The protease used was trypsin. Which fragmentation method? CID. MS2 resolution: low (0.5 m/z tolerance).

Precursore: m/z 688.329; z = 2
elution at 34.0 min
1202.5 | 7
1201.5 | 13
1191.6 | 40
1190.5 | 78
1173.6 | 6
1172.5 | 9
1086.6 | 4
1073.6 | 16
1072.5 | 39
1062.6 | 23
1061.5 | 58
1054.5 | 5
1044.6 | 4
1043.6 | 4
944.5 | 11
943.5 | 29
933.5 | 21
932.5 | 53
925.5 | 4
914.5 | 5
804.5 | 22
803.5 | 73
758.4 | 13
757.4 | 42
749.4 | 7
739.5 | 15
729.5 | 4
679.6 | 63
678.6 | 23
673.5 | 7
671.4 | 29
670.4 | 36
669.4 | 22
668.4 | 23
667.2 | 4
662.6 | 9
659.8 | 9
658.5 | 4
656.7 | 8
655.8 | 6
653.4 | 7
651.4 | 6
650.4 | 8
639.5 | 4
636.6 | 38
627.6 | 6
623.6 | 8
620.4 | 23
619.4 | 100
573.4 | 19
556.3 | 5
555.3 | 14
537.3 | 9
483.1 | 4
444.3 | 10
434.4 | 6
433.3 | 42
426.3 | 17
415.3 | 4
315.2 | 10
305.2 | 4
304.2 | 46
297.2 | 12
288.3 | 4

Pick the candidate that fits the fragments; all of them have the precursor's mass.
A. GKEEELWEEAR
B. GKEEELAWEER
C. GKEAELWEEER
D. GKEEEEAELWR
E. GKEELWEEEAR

Option B, GKEEELAWEER.

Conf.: very high
Peaks accounted for:
| m/z | ion |
|---|---|
| 304.2 | y2 |
| 433.3 | y3 |
| 619.4 | y4 |
| 803.5 | y6 |
| 932.5 | y7 |
| 1061.5 | y8 |
| 1190.5 | y9 |
| 659.8 | y10(2+) |
| 315.2 | b3 |
| 444.3 | b4 |
| 573.4 | b5 |
| 757.4 | b7 |
| 943.5 | b8 |
| 1072.5 | b9 |
| 1201.5 | b10 |
| 415.3 | y3-H2O |
| 914.5 | y7-H2O |
| 1043.6 | y8-H2O |
| 1172.5 | y9-H2O |
| 297.2 | b3-H2O |
| 426.3 | b4-H2O |
| 555.3 | b5-H2O |
| 668.4 | b6-H2O |
| 925.5 | b8-H2O |
| 1054.5 | b9-H2O |
| 679.6 | p-H2O(2+) |
| 434.4 | y3 iso1 |
| 620.4 | y4 iso1 |
| 758.4 | b7 iso1 |
| 804.5 | y6 iso1 |
| 933.5 | y7 iso1 |
| 944.5 | b8 iso1 |
| 1062.6 | y8 iso1 |
| 1073.6 | b9 iso1 |
| 1191.6 | y9 iso1 |
| 1202.5 | b10 iso1 |